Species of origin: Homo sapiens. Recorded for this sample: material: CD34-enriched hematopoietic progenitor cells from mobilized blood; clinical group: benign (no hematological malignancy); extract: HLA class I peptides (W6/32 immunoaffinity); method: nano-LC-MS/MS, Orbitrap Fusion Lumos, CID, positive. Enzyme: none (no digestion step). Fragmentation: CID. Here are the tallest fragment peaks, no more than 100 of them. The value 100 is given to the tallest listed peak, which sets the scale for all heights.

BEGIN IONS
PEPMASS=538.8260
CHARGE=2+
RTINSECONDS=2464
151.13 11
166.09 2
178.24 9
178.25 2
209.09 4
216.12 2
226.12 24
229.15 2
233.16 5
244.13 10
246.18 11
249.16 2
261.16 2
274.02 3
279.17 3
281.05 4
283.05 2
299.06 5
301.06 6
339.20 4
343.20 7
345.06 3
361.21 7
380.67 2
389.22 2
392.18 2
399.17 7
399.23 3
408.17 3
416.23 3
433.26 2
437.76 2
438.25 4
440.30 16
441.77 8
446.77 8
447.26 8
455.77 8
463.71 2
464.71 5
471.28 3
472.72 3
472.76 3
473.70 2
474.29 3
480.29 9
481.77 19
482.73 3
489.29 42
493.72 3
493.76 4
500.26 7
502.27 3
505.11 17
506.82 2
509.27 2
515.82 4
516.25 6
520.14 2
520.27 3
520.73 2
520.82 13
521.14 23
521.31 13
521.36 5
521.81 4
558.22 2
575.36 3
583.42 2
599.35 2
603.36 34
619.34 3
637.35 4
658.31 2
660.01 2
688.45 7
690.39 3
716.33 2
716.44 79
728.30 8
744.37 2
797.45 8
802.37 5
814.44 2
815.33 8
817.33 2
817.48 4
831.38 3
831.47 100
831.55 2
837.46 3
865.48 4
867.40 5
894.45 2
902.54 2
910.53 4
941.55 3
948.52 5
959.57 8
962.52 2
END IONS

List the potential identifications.
- RLAVYIDKV [almost certain]

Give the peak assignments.
246.18 → y2
361.21 → y3
474.29 → y4
637.35 → y5
440.30 → b4
603.36 → b5
716.44 → b6
831.47 → b7
959.57 → b8
480.29 → b8++
229.15 → y2-NH3
343.20 → y3-H2O
619.34 → y5-H2O
902.54 → y8-H2O
814.44 → b7-NH3
941.55 → b8-H2O
471.28 → b8-H2O++
575.36 → a5
688.45 → a6
392.18 → YID internal
447.26 → LAVY internal

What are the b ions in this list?
b4, b5, b6, b7 and b8.